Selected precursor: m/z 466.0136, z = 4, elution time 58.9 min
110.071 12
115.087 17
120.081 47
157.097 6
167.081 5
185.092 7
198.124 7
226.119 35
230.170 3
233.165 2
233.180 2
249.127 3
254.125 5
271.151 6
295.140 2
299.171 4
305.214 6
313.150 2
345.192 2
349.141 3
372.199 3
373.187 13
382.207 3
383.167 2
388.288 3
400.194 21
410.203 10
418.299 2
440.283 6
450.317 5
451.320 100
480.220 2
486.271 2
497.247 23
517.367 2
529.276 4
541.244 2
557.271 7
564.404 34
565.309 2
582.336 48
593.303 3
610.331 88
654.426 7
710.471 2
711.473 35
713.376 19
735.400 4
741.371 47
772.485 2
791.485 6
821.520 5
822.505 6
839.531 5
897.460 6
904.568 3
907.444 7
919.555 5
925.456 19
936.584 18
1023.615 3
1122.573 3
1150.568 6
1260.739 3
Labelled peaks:
ion	m/z
imm. F	120.081
internal PS-CO	157.097
internal PS-H2O	167.081
internal PS	185.092
internal PQ-CO	198.124
internal PQ	226.119
b4^2	249.127
b2-NH3	254.125
b2	271.151
internal SPQ-H2O	295.140
tag ion	305.214
internal SPQ	313.150
a3	372.199
internal PQF	373.187
b3-NH3	383.167
b3	400.194
internal PSPQ	410.203
y1	451.320
b4-NH3	480.220
internal PQFI	486.271
b4	497.247
internal PSPQF	557.271
y2	564.404
a5	582.336
b5-NH3	593.303
b5	610.331
y3	711.473
a6	713.376
b6	741.371
y4-H2O	821.520
y4-NH3	822.505
y4	839.531
a8	897.460
b8-H2O	907.444
y5-NH3	919.555
b8	925.456
y5	936.584
y6	1023.615
a10	1122.573
b10	1150.568
Rank 1: NREPLMPSPQFIK[TMTpro] [confident]
PTMs: a TMTpro tag on K13 | Calculated mass: 1860.0252 Da | Bond coverage: 11 of 12 | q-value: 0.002 | Source protein: Mitochondrial import receptor subunit TOM70 (Tomm70, Q75Q39) | Position in protein: 248-260 | Taxon: Rattus norvegicus | Precursor neutral mass: 1860.025 Da | Residues whose order the peaks leave open: N1-R2

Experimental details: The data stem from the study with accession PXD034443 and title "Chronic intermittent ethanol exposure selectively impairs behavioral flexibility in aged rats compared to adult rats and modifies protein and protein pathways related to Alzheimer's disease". The sample comes from Rattus norvegicus. Recorded for this sample: material: hippocampus; time: aged (70 weeks old at start); tmt mix: ethanol gavage and water gavage rats; fraction: 3. For digestion, trypsin was used. The mass spectrometer was Q Exactive HF.